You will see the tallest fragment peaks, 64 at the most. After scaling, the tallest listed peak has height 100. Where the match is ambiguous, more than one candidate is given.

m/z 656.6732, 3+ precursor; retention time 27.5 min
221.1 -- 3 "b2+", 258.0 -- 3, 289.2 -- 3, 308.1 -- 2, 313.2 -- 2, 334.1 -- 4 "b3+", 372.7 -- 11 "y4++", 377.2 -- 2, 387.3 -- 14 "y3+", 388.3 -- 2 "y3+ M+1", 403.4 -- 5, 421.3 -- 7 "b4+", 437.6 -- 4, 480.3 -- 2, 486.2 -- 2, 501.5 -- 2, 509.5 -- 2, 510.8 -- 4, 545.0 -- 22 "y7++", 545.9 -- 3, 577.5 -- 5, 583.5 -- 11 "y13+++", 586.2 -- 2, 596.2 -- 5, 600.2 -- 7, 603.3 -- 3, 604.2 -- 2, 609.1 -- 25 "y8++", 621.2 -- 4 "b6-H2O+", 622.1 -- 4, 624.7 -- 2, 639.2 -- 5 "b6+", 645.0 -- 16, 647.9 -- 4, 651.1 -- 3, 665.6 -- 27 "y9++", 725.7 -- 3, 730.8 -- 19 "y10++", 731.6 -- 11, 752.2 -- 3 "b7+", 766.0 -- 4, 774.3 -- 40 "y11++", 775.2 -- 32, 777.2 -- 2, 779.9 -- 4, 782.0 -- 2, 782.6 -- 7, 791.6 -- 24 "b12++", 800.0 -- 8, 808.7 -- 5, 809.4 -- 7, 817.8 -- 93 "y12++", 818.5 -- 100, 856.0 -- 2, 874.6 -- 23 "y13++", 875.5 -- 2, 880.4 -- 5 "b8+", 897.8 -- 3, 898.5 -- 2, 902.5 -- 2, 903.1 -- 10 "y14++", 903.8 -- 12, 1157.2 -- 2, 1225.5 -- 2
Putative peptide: YGISSMIQSQEK[TMT6plex]PDR, 99%
Modified residues: a TMT 6/10/11-plex tag on K12 | Chemical formula: C81[13C]4H139N22[15N]O28S | Precursor error: -0.4 ppm | Matched intensity: 54% | Cleavages seen: 10 of 14 | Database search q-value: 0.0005 | Order taken from the database: S9-E11, P13-R15

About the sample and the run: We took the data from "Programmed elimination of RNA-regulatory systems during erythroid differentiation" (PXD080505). Organisms in this study: Homo sapiens and Mus musculus. Sample conditions: material: sorted blood reticulocytes; method: TMT multiplexed, SPS-MS3 with FAIMS; fraction: BPRP fraction 01. Proteins were cut into peptides with trypsin. MS/MS fragmentation: CID. The fragment scans are low resolution (about ±0.5 m/z).